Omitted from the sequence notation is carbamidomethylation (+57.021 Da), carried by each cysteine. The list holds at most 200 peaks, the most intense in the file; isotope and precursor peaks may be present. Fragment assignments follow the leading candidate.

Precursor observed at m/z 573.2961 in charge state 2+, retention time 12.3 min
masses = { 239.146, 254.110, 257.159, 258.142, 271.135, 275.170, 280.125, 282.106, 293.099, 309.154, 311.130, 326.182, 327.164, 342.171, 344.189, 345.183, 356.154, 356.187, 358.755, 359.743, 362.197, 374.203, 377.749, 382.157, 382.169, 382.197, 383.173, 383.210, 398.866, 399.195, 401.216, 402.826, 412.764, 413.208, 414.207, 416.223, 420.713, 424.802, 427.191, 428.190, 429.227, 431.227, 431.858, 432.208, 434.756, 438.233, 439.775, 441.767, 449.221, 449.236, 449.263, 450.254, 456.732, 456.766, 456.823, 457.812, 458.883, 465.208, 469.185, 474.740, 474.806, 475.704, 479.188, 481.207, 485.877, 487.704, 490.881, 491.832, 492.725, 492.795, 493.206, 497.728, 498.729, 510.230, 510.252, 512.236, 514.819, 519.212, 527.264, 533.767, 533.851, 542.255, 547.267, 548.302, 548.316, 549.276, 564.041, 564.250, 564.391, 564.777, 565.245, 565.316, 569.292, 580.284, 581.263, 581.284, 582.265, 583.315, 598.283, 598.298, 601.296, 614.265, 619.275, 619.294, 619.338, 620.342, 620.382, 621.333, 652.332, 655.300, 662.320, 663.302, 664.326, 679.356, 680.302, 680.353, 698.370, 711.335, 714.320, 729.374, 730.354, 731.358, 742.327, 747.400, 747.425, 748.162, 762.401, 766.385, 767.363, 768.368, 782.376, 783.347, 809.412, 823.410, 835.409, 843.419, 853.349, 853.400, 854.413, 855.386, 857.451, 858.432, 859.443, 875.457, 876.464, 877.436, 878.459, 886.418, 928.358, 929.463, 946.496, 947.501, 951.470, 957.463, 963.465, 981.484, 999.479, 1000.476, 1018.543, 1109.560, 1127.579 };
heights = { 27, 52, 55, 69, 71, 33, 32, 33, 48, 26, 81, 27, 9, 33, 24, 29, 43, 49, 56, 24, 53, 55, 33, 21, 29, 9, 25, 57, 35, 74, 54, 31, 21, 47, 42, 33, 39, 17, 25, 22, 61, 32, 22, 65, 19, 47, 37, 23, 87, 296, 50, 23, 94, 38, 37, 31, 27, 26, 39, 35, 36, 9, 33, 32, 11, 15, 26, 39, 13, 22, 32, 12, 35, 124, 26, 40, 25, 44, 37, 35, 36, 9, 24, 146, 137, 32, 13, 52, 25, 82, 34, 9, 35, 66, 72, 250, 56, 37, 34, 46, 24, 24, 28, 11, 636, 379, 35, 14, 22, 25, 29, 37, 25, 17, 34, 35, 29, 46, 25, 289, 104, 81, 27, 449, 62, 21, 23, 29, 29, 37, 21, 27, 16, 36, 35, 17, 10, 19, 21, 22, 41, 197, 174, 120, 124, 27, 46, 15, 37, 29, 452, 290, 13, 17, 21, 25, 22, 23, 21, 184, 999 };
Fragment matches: 275.17 (y2+); 362.20 (y3+); 449.24 (y4+); 548.30 (y5+); 619.34 (y6+); 747.40 (y7+); 374.20 (y7++); 875.46 (y8+); 438.23 (y8++); 946.50 (y9+); 271.14 (b3+); 399.20 (b4+); 527.26 (b5+); 598.30 (b6+); 999.48 (b10+); 257.16 (y2-H2O+); 258.14 (y2-NH3+); 344.19 (y3-H2O+); 345.18 (y3-NH3+); 431.23 (y4-H2O+); 432.21 (y4-NH3+); 729.37 (y7-H2O+); 857.45 (y8-H2O+); 858.43 (y8-NH3+); 429.23 (y8-H2O++); 929.46 (y9-NH3+); 254.11 (b3-NH3+); 382.17 (b4-NH3+); 510.23 (b5-NH3+); 580.28 (b6-H2O+); 581.26 (b6-NH3+); 679.36 (b7-H2O+); 766.39 (b8-H2O+); 767.36 (b8-NH3+); 853.40 (b9-H2O+); 854.41 (b9-NH3+); 981.48 (b10-H2O+); 564.78 (precursor-NH3++); 582.27 (b6-NH3+ 13C); 620.34 (y6+ 13C); 876.46 (y8+ 13C); 947.50 (y9+ 13C); 1000.48 (b10+ 13C)
Leading candidate: QAAQQAVSSQK
Conf.: high
Modified residues: none; Mass error: -5.2 ppm; Cleavages seen: 9 of 10; From protein: Outer membrane protein (CCNA_01956, A0A0H3C8M2); Location: 59-69; Protein's organism: Caulobacter vibrioides; Order not shown by the fragments: Q1-A2

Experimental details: Species: Caulobacter vibrioides NA1000. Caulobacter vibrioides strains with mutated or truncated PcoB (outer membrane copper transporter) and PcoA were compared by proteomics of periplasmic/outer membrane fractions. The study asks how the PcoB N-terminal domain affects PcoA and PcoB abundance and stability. Sample details: strain: NA1000; medium: PYE. The protease here was trypsin. The spectra were recorded on timsTOF Pro.